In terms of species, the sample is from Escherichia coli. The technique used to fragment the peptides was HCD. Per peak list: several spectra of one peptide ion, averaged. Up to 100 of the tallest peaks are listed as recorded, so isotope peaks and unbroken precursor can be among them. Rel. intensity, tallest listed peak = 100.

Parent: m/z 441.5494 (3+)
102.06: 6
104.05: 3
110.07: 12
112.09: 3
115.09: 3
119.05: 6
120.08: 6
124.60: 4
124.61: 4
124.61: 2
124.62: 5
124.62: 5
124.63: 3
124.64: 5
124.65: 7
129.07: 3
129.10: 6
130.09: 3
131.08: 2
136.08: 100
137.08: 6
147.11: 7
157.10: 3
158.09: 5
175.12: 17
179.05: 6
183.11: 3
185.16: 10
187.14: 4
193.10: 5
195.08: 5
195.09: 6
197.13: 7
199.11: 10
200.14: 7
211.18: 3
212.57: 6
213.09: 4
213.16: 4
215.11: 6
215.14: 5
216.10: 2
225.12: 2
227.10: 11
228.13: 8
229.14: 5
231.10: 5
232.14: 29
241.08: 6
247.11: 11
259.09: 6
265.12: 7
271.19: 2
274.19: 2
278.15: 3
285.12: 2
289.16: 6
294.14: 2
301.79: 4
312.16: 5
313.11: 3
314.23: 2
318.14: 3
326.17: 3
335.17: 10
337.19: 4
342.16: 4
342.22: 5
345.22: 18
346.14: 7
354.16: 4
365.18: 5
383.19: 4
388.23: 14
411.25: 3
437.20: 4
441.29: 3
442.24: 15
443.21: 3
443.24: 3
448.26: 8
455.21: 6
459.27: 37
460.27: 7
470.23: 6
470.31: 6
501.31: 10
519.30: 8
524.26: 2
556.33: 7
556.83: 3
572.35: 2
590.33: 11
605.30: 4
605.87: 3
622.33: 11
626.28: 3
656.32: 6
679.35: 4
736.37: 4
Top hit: EELTNGGYNIGR, probability 0.99
PTMs: none
Formula: C55H87N17O21
Calculated mass: 1321.6262 Da
Source protein: Phosphopentomutase (deoB, P0A6K6)
Species: Escherichia coli
Residues the ladder does not order: L3-N5
Assignments: 136.08: imm(Y); 459.27: y4; 232.14: y2; 345.22: y3; 175.12: y1; 622.33: y5; 228.13: int. NI; 197.13: int. LT-H2O; 200.14: int. NI-CO; 460.27: y4+i; 455.21: b4-H2O; 215.11: y2-NH3; 137.08: imm(Y)+i; 259.09: b2; 102.06: a1; 241.08: b2-H2O; 231.10: a2; 158.09: y1-NH3; 215.14: int. LT; 736.37: y7; 679.35: y6; 187.14: int. LT-CO; 354.16: b3-H2O; 605.30: y5-NH3; 112.09: imm(R-NH3); 626.28: b6-H2O; 216.10: int. TN; 524.26: y10-NH3²⁺